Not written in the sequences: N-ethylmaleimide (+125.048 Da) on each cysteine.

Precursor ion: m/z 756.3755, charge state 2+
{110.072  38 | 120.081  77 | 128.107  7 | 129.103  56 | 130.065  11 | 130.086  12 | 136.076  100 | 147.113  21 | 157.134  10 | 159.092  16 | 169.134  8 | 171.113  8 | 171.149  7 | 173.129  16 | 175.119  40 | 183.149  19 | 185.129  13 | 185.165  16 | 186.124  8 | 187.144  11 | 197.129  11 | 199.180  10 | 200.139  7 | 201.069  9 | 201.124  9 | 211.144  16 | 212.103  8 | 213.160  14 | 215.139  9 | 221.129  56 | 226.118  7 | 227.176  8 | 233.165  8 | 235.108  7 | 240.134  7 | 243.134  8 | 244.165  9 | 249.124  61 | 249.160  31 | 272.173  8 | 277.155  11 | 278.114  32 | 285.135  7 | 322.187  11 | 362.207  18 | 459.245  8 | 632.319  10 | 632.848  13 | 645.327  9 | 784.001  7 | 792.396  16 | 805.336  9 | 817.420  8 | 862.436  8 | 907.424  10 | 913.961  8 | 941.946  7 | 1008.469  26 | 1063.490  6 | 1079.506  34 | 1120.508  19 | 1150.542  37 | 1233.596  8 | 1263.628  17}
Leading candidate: TFLAATDFWHFR
Match confidence: 99%
Monoisotopic mass: 1510.7357 Da
Mass error: +0.5 ppm
Share of listed intensity explained: 45%
Bonds covered: 10 of 11
Protein's organism: Drosophila melanogaster
Precursor neutral mass: 1510.736 Da
Peaks accounted for: [(175.119, "y1"), (322.187, "y2"), (459.245, "y3"), (645.327, "y4"), (792.396, "y5"), (907.424, "y6"), (1008.469, "y7"), (1079.506, "y8"), (1150.542, "y9"), (1263.628, "y10"), (632.319, "y10++"), (249.124, "b2"), (362.207, "b3"), (221.129, "a2"), (157.134, "int(LA-CO)"), (185.129, "int(LA)"), (285.135, "int(HF)"), (110.072, "imm. H"), (120.081, "imm. F"), (159.092, "imm. W")]

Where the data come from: Species: Drosophila melanogaster. The sample was digested using trypsin. Acquisition: HCD on Q Exactive Plus.